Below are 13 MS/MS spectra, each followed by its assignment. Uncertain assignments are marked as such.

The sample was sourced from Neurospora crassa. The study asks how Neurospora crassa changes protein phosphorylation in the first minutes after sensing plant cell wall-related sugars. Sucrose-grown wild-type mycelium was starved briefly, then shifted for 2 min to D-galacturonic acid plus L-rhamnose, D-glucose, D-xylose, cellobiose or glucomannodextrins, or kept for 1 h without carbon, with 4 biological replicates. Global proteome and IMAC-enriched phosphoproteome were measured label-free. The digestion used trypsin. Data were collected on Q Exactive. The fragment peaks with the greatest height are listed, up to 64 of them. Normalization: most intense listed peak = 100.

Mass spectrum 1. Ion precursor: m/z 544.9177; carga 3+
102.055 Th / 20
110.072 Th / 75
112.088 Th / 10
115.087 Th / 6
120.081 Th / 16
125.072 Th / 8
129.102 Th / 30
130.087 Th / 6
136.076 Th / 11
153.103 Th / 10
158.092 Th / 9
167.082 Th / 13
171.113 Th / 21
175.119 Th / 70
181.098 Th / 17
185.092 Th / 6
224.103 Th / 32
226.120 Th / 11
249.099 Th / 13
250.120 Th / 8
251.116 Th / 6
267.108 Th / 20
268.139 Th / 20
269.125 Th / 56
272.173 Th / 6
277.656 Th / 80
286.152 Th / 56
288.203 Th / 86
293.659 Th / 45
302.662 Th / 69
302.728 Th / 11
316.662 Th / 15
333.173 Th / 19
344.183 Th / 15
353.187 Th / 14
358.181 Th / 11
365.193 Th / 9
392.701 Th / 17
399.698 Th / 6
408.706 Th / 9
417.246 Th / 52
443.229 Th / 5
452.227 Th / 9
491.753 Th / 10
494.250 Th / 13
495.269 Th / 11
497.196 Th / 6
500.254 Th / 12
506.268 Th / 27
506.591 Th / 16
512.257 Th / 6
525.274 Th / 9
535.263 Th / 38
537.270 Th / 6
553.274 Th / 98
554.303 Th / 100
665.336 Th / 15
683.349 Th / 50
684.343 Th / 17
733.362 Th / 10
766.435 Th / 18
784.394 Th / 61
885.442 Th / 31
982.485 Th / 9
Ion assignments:
- y4, 554.303
- b5-H3PO4, 553.274
- y2, 288.203
- y4++, 277.656
- immonium H, 110.072
- y1, 175.119
- y6, 784.394
- b2, 286.152
- b2-NH3, 269.125
- y3, 417.246
- y5, 683.349
- y7, 885.442
- int(EH), 267.108
- b2-H2O, 268.139
- a1, 102.055
- y5-H2O++, 333.173
- y6++, 392.701
- y5-H2O, 665.336
- int(EH-H2O), 249.099
- int(PS-H2O), 167.082
- y8++, 491.753
- immonium R-NH3, 112.088
- b4-H2O, 452.227
- b3-H2O, 365.193
- y1-NH3, 158.092
- int(TEHE), 497.196
- int(PS), 185.092
- p-H3PO4+++, 512.257
- y7++, 443.229
Top hit: ERPST[Phospho]PTTEHELR, 60% or ERPS[Phospho]TPTTEHELR, 35%
These differ only in where the modification sits.

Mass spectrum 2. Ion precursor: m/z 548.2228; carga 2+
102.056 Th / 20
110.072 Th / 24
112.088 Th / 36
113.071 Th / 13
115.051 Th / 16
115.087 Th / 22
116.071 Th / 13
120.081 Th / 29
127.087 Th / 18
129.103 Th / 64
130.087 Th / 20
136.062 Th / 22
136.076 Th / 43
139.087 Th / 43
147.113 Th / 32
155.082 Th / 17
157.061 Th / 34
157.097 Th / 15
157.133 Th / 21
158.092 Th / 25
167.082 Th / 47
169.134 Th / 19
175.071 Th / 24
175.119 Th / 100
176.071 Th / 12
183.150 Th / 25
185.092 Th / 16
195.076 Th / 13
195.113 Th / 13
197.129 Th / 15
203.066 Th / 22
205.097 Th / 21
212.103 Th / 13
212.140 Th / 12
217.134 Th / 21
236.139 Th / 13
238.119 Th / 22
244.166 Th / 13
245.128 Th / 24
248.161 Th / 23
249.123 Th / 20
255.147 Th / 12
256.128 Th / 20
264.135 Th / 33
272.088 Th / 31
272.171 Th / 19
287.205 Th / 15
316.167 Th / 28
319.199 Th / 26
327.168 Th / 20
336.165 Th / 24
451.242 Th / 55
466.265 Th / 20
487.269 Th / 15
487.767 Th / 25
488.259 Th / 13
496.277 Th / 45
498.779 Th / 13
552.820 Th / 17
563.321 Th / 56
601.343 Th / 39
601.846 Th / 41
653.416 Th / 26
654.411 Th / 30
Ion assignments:
- y1-H2O, 129.103
- y5, 563.321
- immonium Y, 136.076
- y1, 147.113
- b3-H3PO4, 272.088
- immonium F, 120.081
- y3, 319.199
- a2, 175.071
- y2, 248.161
- b2, 203.066
- y1-NH3, 130.087
- y4, 466.265
Top hit: SDS[Phospho]YPFATK, 90% or S[Phospho]DSYPFATK, 5%
These differ only in where the modification sits.
Elemental formula: C46H67N10O19P
Residues whose order the peaks leave open: S1-D2, S3-Y4

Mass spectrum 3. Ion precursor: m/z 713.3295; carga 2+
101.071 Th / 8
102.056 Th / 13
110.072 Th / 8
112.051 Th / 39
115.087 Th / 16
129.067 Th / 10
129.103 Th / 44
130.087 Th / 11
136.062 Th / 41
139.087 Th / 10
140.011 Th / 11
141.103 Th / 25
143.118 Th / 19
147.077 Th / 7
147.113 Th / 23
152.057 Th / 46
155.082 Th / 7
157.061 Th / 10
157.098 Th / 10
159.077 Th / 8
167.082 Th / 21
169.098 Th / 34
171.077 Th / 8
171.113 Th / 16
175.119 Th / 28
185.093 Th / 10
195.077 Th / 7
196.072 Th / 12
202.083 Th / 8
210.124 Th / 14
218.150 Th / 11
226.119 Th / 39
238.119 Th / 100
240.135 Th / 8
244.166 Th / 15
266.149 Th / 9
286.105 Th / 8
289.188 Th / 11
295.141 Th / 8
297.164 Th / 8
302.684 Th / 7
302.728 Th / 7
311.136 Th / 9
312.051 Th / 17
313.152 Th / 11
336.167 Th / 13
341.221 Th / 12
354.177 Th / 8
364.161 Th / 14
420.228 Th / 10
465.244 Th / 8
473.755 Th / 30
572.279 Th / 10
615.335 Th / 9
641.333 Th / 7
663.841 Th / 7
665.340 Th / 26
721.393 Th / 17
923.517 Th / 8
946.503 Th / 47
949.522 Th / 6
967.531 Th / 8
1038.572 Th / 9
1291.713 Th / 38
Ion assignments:
- y9, 946.503
- y1-H2O, 129.103
- y9++, 473.755
- y1, 147.113
- y7, 721.393
- y1-NH3, 130.087
- y2, 218.150
- y3, 289.188
- y4, 420.228
- b4-H3PO4, 311.136
- immonium Q, 101.071
- y9-NH3++, 465.244
Top hit: GSS[Phospho]PAPQSTLMAAK, 85% or GS[Phospho]SPAPQSTLMAAK, 5%
These differ only in where the modification sits.
Elemental formula: C56H97N16O23PS
Residues whose order the peaks leave open: G1-A5, P6-Q7, S8-L10

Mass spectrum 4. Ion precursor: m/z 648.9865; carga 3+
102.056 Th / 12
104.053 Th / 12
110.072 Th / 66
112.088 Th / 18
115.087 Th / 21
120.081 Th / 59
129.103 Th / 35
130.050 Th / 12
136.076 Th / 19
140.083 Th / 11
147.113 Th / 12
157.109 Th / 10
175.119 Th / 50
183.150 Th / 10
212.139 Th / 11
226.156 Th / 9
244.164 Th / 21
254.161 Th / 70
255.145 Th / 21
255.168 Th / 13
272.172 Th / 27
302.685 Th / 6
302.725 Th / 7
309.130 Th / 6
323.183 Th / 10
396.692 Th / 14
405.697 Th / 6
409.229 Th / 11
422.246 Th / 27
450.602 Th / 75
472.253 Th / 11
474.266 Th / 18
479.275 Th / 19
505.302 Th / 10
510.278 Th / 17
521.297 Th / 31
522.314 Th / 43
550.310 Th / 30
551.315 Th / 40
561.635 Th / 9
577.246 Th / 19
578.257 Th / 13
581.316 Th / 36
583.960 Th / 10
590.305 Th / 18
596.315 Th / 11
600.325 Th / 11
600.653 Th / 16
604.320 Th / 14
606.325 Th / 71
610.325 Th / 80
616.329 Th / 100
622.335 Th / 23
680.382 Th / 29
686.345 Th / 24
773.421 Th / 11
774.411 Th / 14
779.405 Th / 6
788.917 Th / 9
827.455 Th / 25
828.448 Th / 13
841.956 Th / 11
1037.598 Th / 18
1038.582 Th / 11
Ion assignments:
- p-H3PO4+++, 616.329
- y2-H2O, 254.161
- immonium H, 110.072
- immonium F, 120.081
- y1, 175.119
- y5, 581.316
- y13+++, 521.297
- y6, 680.382
- y2, 272.172
- y7, 827.455
- y2-NH3, 255.145
- y9, 1037.598
- immonium R-NH3, 112.088
- y4, 510.278
- a1, 102.056
- b1, 130.050
- y3, 409.229
- y1-H2O, 157.109
- b7-H3PO4++, 405.697
Top hit: [Acetyl]-SSS[Phospho]PDRRPIFVATHPR, 65% or [Acetyl]-SS[Phospho]SPDRRPIFVATHPR, 25%
These differ only in where the modification sits.

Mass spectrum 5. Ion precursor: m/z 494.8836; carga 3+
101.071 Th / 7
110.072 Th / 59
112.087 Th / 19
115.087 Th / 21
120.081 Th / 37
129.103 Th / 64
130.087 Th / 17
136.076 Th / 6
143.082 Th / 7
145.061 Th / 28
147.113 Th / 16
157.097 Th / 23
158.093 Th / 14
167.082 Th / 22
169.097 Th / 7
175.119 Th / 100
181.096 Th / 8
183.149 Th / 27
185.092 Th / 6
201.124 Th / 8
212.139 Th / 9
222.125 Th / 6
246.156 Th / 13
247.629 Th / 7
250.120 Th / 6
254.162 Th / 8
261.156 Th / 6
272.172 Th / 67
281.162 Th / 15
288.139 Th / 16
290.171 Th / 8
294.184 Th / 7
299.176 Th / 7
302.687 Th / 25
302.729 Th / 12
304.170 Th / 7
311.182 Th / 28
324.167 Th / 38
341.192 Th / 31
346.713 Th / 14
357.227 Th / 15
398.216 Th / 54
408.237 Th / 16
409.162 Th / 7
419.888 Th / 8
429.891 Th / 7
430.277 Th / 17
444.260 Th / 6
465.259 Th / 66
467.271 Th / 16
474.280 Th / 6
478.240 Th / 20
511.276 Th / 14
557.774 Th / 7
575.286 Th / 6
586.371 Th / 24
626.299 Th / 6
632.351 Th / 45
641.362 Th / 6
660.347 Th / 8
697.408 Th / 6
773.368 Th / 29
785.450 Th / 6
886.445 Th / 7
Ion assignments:
- y1, 175.119
- immonium H, 110.072
- immonium F, 120.081
- y6, 773.368
- b2, 145.061
- immonium R-NH3, 112.087
- y4, 511.276
- y1-NH3, 158.093
- y2, 246.156
- immonium Q, 101.071
- y7, 886.445
- y4-NH3++, 247.629
- y5, 626.299
Top hit: SGSST[Phospho]PIFDQHAR, 40% or SGSS[Phospho]TPIFDQHAR, 30% or SGS[Phospho]STPIFDQHAR, 25%
These differ only in where the modification sits.

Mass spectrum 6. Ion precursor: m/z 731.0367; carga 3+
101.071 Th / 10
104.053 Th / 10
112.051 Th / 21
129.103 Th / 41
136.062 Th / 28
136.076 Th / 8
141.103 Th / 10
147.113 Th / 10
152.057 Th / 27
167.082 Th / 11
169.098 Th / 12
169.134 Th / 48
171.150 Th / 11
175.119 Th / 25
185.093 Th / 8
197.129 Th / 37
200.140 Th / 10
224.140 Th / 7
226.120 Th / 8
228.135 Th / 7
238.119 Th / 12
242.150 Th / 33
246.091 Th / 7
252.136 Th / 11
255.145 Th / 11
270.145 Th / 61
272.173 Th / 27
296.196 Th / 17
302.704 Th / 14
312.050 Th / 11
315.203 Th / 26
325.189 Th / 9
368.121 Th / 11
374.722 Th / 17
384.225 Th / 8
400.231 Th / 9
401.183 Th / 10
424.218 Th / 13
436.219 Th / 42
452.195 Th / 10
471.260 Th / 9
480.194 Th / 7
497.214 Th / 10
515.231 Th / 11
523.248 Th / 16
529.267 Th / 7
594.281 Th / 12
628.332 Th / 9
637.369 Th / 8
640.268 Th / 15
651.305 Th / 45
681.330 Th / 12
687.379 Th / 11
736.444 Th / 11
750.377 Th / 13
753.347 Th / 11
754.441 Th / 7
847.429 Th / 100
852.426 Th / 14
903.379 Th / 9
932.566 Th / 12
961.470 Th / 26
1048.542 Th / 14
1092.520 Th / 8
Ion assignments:
- y1-H2O, 129.103
- y3, 315.203
- y6, 640.268
- y8, 852.426
- y10, 1048.542
- y14-NH3++, 681.330
- y7, 753.347
- b2, 200.140
- y1, 147.113
- immonium Q, 101.071
- b6, 628.332
- y5-H3PO4, 471.260
- y4-H3PO4, 384.225
- b5, 529.267
- y8-H3PO4, 754.441
Top hit: AKAEEVQGSATAPVVLASS[Phospho]PAK, 85% or AKAEEVQGSATAPVVLAS[Phospho]SPAK, 5%
These differ only in where the modification sits.
Elemental formula: C91H156N25O35P
Residues whose order the peaks leave open: A1-K2, A3-E5, Q7-A12, P13-V14, A17-S19, P20-A21

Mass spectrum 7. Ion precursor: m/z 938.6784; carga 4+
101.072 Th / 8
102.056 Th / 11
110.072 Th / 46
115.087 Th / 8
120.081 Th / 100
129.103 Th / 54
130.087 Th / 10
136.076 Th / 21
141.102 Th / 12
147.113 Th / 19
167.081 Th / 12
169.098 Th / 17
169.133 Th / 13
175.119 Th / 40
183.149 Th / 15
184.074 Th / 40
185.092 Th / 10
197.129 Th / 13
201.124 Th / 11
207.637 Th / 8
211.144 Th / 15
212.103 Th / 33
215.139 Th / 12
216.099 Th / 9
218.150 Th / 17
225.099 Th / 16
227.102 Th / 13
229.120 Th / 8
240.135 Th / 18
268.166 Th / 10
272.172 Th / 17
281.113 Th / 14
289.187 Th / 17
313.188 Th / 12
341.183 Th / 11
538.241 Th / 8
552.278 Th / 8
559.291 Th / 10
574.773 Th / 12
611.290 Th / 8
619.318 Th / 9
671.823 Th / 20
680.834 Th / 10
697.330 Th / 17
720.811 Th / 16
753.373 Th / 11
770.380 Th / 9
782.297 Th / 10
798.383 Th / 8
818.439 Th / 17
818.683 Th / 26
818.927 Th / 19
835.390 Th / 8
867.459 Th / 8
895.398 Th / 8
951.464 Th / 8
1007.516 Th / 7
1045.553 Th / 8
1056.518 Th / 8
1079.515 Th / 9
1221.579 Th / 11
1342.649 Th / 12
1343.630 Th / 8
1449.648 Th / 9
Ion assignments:
- immonium F, 120.081
- immonium H, 110.072
- y1, 175.119
- y12-H3PO4++, 671.823
- b8, 697.330
- b2, 225.099
- y12++, 720.811
- y10-H3PO4++, 574.773
- y12-H3PO4, 1342.649
- int(PSGV), 341.183
- int(PSGVFA), 559.291
- y9, 1079.515
- a9, 770.380
- y20-H3PO4++, 1056.518
- b9, 798.383
- y7, 835.390
- immonium Q, 101.072
- int(PNPSGV), 552.278
Top hit: HSLSSGGATSNQNTSLPNPSGVFAPPS[Phospho]PFHNGTNHR, 90%
Elemental formula: C156H236N51O56P
Residues whose order the peaks leave open: H1-S2, L3-A8, S10-A24, P25-S27, P28-F29, H30-H35

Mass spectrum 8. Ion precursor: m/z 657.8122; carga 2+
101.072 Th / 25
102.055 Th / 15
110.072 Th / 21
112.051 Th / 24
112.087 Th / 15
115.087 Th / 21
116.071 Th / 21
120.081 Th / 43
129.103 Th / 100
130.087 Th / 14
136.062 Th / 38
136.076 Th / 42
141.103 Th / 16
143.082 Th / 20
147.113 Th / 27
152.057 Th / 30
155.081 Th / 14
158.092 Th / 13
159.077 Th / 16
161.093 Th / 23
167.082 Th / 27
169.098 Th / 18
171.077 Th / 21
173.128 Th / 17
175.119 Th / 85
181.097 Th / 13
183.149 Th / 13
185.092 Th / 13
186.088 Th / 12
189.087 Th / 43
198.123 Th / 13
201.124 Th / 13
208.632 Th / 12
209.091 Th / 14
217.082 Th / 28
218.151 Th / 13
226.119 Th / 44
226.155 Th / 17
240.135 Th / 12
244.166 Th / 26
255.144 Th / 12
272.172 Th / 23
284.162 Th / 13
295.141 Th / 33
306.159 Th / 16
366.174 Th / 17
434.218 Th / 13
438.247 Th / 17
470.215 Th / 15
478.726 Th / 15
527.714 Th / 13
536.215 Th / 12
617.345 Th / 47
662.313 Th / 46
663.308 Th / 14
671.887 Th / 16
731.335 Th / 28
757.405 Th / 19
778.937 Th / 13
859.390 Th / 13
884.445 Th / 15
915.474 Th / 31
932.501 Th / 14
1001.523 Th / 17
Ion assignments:
- y1, 175.119
- immonium F, 120.081
- y8-NH3, 915.474
- y2, 272.172
- y9-H3PO4, 1001.523
- immonium R-NH3, 112.087
- y8, 932.501
- b2-H2O, 198.123
- y1-NH3, 158.092
- y2-NH3, 255.144
Top hit: KSS[Phospho]FAINTNPR, 70% or KS[Phospho]SFAINTNPR, 15% or anything else, 15%
These differ only in where the modification sits.

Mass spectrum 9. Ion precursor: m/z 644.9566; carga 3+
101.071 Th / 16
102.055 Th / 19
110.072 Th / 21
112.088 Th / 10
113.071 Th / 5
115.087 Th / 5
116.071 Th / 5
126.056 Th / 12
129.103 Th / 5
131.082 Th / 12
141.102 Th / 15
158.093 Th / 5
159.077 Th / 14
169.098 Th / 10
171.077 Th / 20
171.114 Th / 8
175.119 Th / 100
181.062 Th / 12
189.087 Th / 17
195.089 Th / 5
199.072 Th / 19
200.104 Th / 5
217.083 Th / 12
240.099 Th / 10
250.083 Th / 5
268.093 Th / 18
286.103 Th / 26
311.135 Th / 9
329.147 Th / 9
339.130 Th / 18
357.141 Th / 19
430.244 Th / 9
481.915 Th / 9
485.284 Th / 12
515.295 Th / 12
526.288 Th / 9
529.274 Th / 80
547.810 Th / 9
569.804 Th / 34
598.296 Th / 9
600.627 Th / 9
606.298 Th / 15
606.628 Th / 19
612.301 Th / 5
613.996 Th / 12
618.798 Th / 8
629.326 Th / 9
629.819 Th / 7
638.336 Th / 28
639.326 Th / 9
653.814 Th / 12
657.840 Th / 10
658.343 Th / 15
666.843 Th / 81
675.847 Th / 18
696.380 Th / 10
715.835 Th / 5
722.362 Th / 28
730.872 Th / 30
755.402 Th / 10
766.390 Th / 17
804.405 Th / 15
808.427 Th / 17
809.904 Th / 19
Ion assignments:
- y1, 175.119
- y13-H3PO4++, 666.843
- y5, 529.274
- y11-H3PO4++, 569.804
- y14-H3PO4++, 730.872
- y12-H3PO4++, 638.336
- b3-H2O, 286.103
- immonium H, 110.072
- a1, 102.055
- b4-H2O, 357.141
- b2-H2O, 199.072
- y16-H3PO4++, 809.904
- y8-H3PO4, 808.427
- y15-H3PO4++, 766.390
- a2, 189.087
- immonium Q, 101.071
- int(PA-CO), 141.102
- int(SA), 159.077
- int(SA-CO), 131.082
- b2, 217.083
- b13-H3PO4++, 653.814
- immonium R-NH3, 112.088
- int(PA), 169.098
- y6-H3PO4, 598.296
- y10-H3PO4++, 526.288
- y11++, 618.798
- y13++, 715.835
- p-H3PO4+++, 612.301
- int(AQ), 200.104
- y1-NH3, 158.093
- int(GH), 195.089
Top hit: ESSAQGHSSRPIS[Phospho]PAADR, 98%
Elemental formula: C74H122N27O32P
Residues whose order the peaks leave open: E1-S2, S3-Q5, G6-H7, S8-S13, P14-D17

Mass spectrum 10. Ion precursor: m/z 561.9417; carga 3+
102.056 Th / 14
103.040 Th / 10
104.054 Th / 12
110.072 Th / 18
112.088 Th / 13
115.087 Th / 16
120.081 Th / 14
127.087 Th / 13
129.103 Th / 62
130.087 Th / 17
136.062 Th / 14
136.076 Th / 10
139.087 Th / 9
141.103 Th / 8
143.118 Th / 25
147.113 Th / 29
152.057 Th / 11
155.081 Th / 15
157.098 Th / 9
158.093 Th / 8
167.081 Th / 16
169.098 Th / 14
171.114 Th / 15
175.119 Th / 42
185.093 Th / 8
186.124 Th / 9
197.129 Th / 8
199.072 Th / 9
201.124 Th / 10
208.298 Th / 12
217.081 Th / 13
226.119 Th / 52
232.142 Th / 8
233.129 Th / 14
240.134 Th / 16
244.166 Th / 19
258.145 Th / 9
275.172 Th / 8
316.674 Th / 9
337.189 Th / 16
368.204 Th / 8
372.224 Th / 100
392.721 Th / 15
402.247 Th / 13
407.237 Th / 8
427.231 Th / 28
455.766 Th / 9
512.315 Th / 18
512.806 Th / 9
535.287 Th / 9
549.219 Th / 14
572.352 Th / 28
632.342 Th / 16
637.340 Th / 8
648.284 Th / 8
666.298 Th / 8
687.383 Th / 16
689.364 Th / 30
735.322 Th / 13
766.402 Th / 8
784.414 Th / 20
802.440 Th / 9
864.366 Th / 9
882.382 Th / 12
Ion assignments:
- y3, 372.224
- y1-H2O, 129.103
- y6, 689.364
- y1, 147.113
- y1-NH3, 130.087
- y5, 632.342
- immonium E, 102.056
- b5-H2O, 549.219
- immonium R-NH3, 112.088
- b7-H2O, 735.322
- b8, 882.382
- immonium Y, 136.076
- b8-H2O, 864.366
- y7, 802.440
- y4, 535.287
- y2-NH3, 258.145
- y5++, 316.674
- y2, 275.172
- b4-H3PO4, 368.204
- b6-H2O, 648.284
- b6, 666.298
Top hit: ARS[Phospho]ATVSELGPYPQK, 95%
Elemental formula: C70H115N20O26P
Residues whose order the peaks leave open: A1-V6, S7-E8

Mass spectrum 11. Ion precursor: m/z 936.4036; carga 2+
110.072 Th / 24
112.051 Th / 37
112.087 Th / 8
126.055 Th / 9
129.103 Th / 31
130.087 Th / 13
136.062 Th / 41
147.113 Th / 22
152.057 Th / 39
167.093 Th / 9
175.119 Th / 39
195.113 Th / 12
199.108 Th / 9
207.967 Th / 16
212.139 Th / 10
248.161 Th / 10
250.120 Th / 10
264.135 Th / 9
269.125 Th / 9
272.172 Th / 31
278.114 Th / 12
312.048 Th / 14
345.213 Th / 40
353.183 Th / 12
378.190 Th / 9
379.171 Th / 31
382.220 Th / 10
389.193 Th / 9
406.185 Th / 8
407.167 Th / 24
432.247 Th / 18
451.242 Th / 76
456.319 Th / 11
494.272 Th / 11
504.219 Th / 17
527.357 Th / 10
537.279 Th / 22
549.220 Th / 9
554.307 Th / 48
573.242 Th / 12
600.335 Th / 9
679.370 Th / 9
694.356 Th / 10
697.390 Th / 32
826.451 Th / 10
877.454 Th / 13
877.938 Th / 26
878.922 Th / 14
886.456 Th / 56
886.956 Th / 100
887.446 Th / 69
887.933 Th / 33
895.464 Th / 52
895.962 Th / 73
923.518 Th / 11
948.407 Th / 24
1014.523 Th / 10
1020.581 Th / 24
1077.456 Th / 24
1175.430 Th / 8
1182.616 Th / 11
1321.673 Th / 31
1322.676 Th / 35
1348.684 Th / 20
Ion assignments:
- y3, 345.213
- y7, 697.390
- y1-H2O, 129.103
- b9-H3PO4, 1077.456
- b8-H3PO4, 948.407
- y1, 147.113
- y4, 432.247
- b4-H3PO4, 504.219
- y1-NH3, 130.087
- y2, 248.161
- y7-H2O, 679.370
- y6, 600.335
- b3-H3PO4, 389.193
- b9, 1175.430
- immonium R-NH3, 112.087
Top hit: RYS[Phospho]DSEIDEPPASPTK, 85% or RYSDS[Phospho]EIDEPPASPTK, 10%
These differ only in where the modification sits.
Elemental formula: C76H119N20O33P
Residues whose order the peaks leave open: R1-E9, P11-A12

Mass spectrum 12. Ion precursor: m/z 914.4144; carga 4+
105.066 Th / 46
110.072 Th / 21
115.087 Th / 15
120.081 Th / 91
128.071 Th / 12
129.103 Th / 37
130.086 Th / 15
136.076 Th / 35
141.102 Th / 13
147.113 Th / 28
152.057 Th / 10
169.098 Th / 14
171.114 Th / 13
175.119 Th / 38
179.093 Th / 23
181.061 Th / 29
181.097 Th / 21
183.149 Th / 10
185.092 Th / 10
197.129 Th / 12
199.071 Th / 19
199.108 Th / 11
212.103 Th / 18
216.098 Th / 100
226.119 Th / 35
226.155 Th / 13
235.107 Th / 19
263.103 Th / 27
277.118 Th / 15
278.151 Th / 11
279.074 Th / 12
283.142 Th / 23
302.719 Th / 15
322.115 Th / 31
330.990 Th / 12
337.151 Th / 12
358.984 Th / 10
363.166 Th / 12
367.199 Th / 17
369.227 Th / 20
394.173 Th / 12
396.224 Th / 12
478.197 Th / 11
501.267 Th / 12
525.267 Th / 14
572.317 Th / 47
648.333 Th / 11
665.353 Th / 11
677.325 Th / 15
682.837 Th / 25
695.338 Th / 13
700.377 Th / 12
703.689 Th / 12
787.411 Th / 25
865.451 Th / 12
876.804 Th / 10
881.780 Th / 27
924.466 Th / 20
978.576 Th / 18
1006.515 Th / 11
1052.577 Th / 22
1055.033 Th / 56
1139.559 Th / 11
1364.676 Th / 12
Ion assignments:
- b2, 216.098
- immonium F, 120.081
- y20++, 1055.033
- y6, 572.317
- y1, 175.119
- y8, 787.411
- y13++, 682.837
- int(PQG), 283.142
- immonium H, 110.072
- y9, 924.466
- b2-NH3, 199.071
- int(PQGLE), 525.267
- y20+++, 703.689
- b3, 363.166
- y7, 700.377
- y13, 1364.676
- int(PQGL), 396.224
- y19++, 1006.515
- b4, 478.197
- y6-NH3++, 278.151
- y11, 1139.559
- int(PKFSST), 648.333
Top hit: SQFDFEPQGLEST[Phospho]PPKFSSTPQSQHSQPASAAR, 55% or SQFDFEPQGLES[Phospho]TPPKFSSTPQSQHSQPASAAR, 35%
These differ only in where the modification sits.

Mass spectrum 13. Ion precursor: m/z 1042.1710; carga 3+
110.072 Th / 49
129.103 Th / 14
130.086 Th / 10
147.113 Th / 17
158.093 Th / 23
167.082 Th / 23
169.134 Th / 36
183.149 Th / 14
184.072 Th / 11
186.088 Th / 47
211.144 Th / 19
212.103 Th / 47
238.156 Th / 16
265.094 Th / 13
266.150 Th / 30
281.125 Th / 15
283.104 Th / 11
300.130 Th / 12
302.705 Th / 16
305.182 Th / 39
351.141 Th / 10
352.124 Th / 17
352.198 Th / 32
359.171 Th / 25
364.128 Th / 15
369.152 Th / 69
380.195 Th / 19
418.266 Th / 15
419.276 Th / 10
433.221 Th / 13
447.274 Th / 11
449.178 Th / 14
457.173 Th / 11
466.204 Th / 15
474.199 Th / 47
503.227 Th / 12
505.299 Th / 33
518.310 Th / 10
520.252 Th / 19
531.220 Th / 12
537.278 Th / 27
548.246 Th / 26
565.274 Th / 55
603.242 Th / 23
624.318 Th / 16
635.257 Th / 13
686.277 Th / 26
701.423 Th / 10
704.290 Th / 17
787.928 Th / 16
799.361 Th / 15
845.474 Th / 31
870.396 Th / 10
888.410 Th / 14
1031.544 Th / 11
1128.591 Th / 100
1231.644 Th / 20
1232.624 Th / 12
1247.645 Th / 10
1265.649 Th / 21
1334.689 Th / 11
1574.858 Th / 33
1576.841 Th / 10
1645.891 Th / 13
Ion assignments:
- y12, 1128.591
- b4-H3PO4, 369.152
- b6-H3PO4, 565.274
- immonium H, 110.072
- b2, 186.088
- int(PN), 212.103
- int(PNFD), 474.199
- y3, 305.182
- y5, 505.299
- y16, 1574.858
- y9, 845.474
- int(PNF), 359.171
- a2, 158.093
- int(PNFDE), 603.242
- y13, 1265.649
- y24++, 1231.644
- int(PI), 211.144
- int(PNFDET), 704.290
- y1, 147.113
- y13-H2O++, 624.318
- y16++, 787.928
- y4, 418.266
- b5-H3PO4, 466.204
- int(S[Phospho]PV), 364.128
- int(PI-CO), 183.149
- y1-H2O, 129.103
- y17, 1645.891
- b3, 300.130
- b3-NH3, 283.104
- y11, 1031.544
- int(PIVH), 447.274
- y13-H2O, 1247.645
- y1-NH3, 130.086
- y7, 701.423
Top hit: NANS[Phospho]PVPNFDETIAPIVHPADSGPVSIGTK, 99%
Elemental formula: C134H211N36O48P
Residues whose order the peaks leave open: N1-A2, S4-V6, P7-I13, P15-V17, A20-D21, S22-G23, P24-V25, G28-T29